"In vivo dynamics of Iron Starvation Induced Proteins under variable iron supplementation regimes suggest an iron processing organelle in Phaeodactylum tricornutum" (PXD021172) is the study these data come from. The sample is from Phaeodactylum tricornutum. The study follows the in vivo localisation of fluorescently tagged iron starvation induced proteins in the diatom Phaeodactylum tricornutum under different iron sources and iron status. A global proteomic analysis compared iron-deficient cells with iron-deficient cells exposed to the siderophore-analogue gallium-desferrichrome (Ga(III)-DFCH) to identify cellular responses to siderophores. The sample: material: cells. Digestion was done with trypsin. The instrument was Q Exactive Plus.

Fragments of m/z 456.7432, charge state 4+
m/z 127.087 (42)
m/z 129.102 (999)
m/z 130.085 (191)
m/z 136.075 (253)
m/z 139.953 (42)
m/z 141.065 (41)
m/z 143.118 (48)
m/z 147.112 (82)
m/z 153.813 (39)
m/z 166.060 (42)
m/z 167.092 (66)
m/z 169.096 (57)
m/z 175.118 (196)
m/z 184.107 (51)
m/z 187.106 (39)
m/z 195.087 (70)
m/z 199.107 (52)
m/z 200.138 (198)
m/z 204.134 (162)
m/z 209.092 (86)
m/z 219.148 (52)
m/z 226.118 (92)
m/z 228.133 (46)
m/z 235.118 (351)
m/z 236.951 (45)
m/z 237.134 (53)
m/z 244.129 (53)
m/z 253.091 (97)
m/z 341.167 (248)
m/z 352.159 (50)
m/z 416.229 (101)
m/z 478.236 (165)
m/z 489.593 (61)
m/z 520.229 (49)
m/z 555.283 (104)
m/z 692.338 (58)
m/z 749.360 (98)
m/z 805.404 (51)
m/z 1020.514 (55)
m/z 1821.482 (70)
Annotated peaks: y1 +K 147.112, y2 +G 204.134, y5 +VDH 555.283, y6 +H 692.338, y7 +G 749.360, y10 +GTI 1020.514, b2 +DK 244.129, b4 +PH 478.236, y1-H2O 129.102, y1-NH3 130.085, y2-NH3 187.106, b2-H2O 226.118, int. HVD 352.159
Match: DKPHVNIGTIGHVDHGK (near certain, 99%)
Modified residues: none; Chemical formula: C79H126N26O24; Precursor error: -0.1 ppm; Observed mass: 1822.944 Da; Residues whose order the peaks leave open: D1-K2, P3-H4, V5-I7, G8-I10, V13-H15